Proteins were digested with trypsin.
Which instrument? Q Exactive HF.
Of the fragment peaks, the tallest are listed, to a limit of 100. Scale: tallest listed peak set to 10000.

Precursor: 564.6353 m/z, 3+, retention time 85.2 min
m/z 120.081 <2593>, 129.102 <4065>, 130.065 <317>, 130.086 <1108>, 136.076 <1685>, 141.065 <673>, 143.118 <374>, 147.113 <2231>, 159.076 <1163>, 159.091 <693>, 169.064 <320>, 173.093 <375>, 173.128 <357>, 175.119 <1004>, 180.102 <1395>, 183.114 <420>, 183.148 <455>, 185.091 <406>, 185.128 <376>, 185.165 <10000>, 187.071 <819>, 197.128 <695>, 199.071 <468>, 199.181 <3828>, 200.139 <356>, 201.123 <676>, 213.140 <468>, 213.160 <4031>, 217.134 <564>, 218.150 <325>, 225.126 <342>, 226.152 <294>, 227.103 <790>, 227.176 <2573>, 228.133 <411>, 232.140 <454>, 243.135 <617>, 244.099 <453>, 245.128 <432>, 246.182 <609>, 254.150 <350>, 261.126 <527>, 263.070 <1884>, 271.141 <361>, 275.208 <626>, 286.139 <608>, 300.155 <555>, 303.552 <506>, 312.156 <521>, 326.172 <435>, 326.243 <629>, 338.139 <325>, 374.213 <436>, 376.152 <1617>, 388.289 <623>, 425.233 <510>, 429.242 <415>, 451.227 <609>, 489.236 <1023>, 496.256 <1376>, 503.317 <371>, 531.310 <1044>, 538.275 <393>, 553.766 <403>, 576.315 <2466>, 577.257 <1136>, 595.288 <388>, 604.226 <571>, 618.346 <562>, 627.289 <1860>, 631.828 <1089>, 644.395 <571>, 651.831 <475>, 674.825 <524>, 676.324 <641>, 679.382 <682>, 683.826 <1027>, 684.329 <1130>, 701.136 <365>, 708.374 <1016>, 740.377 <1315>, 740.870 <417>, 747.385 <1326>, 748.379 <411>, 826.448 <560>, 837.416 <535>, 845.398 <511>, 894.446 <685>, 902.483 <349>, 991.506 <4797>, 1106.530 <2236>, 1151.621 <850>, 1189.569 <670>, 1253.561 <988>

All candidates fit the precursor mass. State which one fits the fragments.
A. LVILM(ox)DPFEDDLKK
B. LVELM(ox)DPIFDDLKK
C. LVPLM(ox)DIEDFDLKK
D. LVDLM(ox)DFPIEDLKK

A, sequence LVILM(ox)DPFEDDLKK. Count the b and y ions that match: 18 for A, 8 for B, 8 for C and 7 for D.

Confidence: 99%
Peak labels: 120.081 imm F, 129.102 y1-H2O, 130.086 y1-NH3, 147.113 y1, 185.165 a2, 199.181 internal-IL-CO, 213.160 b2, 217.134 internal-PF-CO, 227.176 internal-IL, 245.128 internal-PF, 261.126 internal-LM(ox), 263.070 internal-M(ox)D, 275.208 y2, 326.243 b3, 376.152 internal-LM(ox)D, 388.289 y3, 489.236 internal-ILM(ox)D, 496.256 y8(2+), 503.317 y4, 553.766 y9(2+), 595.288 y10-CH4SO(2+), 604.226 internal-PFEDD, 618.346 y5, 627.289 y10(2+), 651.831 y11-CH4SO(2+), 674.825 y11-H2O(2+), 683.826 y11(2+), 684.329 y11(2+)+i, 708.374 y12-CH4SO(2+), 740.377 y12(2+), 747.385 y6, 894.446 y7, 991.506 y8, 1106.530 y9, 1189.569 b10, 1253.561 y10